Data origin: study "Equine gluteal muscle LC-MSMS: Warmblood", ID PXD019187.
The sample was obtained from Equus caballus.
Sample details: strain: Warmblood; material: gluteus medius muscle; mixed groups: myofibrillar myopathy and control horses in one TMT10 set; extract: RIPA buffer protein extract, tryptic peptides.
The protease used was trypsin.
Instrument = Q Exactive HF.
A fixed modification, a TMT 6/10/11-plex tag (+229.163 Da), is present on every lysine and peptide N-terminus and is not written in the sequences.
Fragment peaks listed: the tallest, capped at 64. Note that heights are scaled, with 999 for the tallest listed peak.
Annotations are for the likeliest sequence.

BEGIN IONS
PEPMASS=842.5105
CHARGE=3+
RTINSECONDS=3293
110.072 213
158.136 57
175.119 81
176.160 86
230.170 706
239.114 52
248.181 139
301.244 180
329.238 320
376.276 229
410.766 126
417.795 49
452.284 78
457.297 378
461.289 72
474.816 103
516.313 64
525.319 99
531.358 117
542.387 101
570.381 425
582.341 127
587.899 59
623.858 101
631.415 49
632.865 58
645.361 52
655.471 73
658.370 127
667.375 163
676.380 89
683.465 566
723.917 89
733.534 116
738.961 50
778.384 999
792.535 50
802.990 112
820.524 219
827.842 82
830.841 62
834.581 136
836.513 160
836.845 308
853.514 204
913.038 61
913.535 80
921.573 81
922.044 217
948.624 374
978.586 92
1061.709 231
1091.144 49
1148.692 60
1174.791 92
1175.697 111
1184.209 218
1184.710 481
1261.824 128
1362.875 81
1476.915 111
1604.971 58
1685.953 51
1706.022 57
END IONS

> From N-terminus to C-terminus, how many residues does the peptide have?
Residues: 16.

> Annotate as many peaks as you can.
{"y1 +K": 376.276, "y2 +K": 733.534, "y3 +T": 834.581, "y3++": 417.795, "y4 +N": 948.624, "y4++": 474.816, "y5 +I": 1061.709, "y5++": 531.358, "y6 +L": 1174.791, "y6++": 587.899, "y7 +S": 1261.824, "y7++": 631.415, "y8 +T": 1362.875, "y9 +N": 1476.915, "y9++": 738.961, "y10 +Q": 1604.971, "y10++": 802.990, "y11 +T": 1706.022, "y11++": 853.514, "y12++ +H": 922.044, "y13++ +L": 978.586, "b1 +V": 329.238, "b2 +Q": 457.297, "b3 +L": 570.381, "b4 +L": 683.465, "b5 +H": 820.524, "b5++": 410.766, "b6 +T": 921.573, "b6++": 461.289, "b7++ +Q": 525.319, "b8++ +N": 582.341, "b9++ +T": 632.865, "b10++ +S": 676.380, "y12-H2O++": 913.038, "y12-NH3++": 913.535, "b6-H2O++": 452.284, "b7-H2O++": 516.313, "b9-H2O++": 623.858, "b10-H2O++": 667.375, "b11-H2O++": 723.917, "a1": 301.244, "a3": 542.387, "a4": 655.471, "precursor-H2O+++": 836.513, "precursor-NH3+++": 836.845, "internal-HT": 239.114, "H immonium": 110.072, "whole tag": 230.170}

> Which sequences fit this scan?
VQLLHTQNTSLINTKK
Reliability: very strong
Alternatives: n/a

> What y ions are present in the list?
y1, y2, y3, y4, y5, y6, y7, y8, y9, y10, y11, y12 and y13.